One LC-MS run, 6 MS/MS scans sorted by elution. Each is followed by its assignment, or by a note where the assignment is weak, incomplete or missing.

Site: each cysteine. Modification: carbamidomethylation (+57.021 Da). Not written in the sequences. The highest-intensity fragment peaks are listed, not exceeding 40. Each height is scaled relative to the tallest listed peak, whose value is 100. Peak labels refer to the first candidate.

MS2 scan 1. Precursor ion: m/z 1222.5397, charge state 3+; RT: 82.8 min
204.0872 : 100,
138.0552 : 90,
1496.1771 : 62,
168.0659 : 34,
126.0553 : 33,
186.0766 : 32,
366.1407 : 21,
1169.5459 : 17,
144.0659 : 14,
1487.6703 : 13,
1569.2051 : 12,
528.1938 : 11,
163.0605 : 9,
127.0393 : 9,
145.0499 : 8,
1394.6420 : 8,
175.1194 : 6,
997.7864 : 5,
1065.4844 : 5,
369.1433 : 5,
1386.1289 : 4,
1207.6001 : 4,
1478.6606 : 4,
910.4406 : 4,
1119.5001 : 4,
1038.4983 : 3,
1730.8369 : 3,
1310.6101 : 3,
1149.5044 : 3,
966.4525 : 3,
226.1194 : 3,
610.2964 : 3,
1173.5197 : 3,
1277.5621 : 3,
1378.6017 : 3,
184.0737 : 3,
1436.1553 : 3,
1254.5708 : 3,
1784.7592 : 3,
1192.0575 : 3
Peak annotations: no ion series assigned
ID: unidentified
Measured neutral mass: 3664.597 Da

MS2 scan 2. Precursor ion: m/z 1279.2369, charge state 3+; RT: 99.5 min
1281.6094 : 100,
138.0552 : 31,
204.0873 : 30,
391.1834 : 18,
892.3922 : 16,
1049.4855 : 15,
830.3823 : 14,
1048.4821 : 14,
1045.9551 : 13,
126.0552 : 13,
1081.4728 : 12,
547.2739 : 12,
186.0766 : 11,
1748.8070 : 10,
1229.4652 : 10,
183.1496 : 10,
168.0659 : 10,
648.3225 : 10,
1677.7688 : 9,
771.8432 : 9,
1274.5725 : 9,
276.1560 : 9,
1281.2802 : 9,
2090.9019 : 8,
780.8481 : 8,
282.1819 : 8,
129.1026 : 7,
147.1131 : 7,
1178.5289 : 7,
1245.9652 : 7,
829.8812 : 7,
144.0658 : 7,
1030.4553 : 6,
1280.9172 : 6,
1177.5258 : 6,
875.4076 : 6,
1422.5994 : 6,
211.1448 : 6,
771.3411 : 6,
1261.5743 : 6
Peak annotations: 147.1131 [y1 +K] | 780.8481 [y14(2+)] | 1081.4728 [b18(2+)] | 129.1026 [y1-18] | 771.8432 [y14-18(2+)]
ID: TENIWDHICHKEPSPMADNSTGDIANDSYNLYK
Confidence: 60%
Measured neutral mass: 3834.689 Da
Apparently also in the isolation window: APETTATGNDASTTGTTVAPIAEEEDEEGVDETGVDEK (3+), giving 276.1560 [y2] | 391.1834 [y3] | 547.2739 [y5] | 648.3225 [y6] | 892.3922 [y8] | 1048.4821 [y10] | 1177.5258 [y11]

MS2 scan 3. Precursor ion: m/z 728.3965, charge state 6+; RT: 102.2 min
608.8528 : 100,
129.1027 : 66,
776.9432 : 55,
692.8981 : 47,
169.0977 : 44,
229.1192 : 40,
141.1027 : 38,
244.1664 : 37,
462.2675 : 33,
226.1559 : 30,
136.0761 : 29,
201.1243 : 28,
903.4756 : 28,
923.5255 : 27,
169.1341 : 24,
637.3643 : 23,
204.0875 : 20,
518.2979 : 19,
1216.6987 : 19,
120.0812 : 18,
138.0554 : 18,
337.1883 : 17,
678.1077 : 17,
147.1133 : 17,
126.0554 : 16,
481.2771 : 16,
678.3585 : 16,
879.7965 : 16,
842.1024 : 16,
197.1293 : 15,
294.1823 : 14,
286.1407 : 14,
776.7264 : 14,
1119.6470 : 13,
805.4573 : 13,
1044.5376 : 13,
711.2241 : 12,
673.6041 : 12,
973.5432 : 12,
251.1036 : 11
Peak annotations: no ion series assigned
ID: none found
Measured neutral mass: 4364.335 Da

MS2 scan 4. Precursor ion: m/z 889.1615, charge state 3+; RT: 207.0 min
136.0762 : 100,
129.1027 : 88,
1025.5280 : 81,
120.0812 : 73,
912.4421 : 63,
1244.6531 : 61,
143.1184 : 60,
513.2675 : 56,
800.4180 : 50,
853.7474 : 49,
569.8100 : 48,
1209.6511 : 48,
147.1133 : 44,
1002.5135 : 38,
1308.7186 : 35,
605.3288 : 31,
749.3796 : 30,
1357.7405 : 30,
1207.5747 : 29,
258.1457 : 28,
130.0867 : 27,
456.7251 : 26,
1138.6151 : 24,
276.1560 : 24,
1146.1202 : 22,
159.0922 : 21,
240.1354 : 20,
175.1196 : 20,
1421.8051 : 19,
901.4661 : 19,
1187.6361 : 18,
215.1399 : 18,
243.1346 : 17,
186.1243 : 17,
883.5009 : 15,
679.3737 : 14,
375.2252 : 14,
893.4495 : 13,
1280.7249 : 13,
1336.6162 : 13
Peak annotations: no ion series assigned
ID: none found
Measured neutral mass: 2664.463 Da

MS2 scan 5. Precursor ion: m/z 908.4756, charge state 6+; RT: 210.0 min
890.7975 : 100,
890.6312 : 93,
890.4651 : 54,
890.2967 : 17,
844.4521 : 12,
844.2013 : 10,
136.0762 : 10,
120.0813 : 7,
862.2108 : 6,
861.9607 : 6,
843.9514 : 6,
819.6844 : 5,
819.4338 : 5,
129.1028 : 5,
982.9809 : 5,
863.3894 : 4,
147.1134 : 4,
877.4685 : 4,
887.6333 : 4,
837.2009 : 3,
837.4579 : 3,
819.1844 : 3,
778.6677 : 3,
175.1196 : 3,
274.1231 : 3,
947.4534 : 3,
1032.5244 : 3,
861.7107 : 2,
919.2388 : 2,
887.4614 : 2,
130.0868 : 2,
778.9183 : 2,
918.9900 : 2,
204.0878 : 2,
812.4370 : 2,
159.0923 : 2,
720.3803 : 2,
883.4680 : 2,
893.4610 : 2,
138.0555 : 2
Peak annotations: no ion series assigned
ID: no reliable match
Measured neutral mass: 5444.810 Da

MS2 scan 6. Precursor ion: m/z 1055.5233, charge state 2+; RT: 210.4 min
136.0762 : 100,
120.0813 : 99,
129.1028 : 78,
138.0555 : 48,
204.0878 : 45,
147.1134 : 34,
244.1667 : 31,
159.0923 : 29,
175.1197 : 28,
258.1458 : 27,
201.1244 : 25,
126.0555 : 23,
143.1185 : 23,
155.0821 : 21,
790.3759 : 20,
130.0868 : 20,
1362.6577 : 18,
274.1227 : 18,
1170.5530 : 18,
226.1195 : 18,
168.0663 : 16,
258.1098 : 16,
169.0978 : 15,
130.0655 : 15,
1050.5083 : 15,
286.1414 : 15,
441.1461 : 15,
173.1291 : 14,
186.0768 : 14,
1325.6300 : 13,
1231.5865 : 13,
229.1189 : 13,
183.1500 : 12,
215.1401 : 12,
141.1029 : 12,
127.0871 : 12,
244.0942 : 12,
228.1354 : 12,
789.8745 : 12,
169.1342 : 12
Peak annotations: 175.1197 [y1 +R] | 258.1098 [b2 +QE]
ID: QEDAQDRERLSQHTQLR
Confidence: 35%
Measured neutral mass: 2109.032 Da

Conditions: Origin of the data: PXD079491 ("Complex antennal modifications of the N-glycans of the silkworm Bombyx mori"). The material is from Bombyx mori. Sample conditions: extract: HILIC glycopeptide enrichment, trypsin in-solution digest. Proteins were digested with trypsin. Measured on Q Exactive HF (HCD).